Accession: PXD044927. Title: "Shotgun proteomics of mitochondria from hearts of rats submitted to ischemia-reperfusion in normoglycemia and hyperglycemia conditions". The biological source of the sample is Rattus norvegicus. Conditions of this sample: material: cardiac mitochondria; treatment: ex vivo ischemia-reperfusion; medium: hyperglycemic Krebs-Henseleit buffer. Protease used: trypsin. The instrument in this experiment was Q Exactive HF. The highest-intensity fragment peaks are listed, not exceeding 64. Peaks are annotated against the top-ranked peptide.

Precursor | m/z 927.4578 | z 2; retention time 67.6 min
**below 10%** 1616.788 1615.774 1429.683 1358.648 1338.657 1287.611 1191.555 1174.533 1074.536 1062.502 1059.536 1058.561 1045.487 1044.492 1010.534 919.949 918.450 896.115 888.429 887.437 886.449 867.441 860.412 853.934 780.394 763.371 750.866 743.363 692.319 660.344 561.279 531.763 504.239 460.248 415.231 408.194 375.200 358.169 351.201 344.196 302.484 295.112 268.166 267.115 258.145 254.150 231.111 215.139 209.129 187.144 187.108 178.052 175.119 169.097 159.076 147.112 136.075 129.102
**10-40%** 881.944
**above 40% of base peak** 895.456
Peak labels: [(175.119, "y1+"), (375.200, "y3+"), (504.239, "y4+"), (660.344, "y5+"), (1062.502, "y9+"), (531.763, "y9++"), (1191.555, "y10+"), (780.394, "y14++"), (853.934, "y15++"), (295.112, "b2+"), (408.194, "b3+"), (358.169, "y3-NH3+"), (1044.492, "y9-H2O+"), (1045.487, "y9-NH3+"), (1174.533, "y10-NH3+"), (1287.611, "y11-NH3+"), (1358.648, "y12-NH3+"), (1429.683, "y13-NH3+"), (231.111, "b2-CH4SO+"), (344.196, "b3-CH4SO+"), (415.231, "b4-CH4SO+"), (267.115, "a2+"), (895.456, "parent-CH4SO++"), (918.450, "parent-H2O++")]
Assignment: M[+15.9949]FLAALESSLDREAER
ID confidence: 0.99
Mods: oxidation on M1; Chemical formula: C78H128N22O28S; Explained intensity: 68%; Bonds covered: 9 of 15; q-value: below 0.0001; Protein: Tripartite motif-containing protein 72 (Trim72, A0JPQ4); Residues whose order the peaks leave open: A4-L6, S8-D11, A14-E15